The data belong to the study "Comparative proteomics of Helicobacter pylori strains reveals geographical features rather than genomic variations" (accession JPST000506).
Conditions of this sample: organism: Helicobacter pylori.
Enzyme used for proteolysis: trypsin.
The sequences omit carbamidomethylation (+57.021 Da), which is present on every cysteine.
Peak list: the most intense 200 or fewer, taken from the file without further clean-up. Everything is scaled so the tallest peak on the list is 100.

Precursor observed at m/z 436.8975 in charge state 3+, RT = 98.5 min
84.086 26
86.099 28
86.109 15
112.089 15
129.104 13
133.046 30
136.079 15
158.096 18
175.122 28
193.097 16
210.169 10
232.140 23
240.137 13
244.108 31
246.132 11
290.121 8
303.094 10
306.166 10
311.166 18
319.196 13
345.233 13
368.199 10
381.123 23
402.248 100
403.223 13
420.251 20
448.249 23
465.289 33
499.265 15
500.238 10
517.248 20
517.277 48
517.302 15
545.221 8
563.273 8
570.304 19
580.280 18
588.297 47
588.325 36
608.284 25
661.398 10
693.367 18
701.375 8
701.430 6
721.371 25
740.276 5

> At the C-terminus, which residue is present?
That is arginine (R).

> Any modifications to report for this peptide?
No, nothing to report.

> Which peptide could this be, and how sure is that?
KVGYCIADGLGR [0.99]

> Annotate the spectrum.
86.099 = imm L/I, 175.122 = y1, 232.140 = y2, 381.123 = int(GYC), 402.248 = y4, 448.249 = b4, 499.265 = y5-H2O, 500.238 = y5-NH3, 517.277 = y5, 570.304 = y6-H2O, 608.284 = b5, 721.371 = b6

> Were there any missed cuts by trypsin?
1, on the C-terminal side of K1.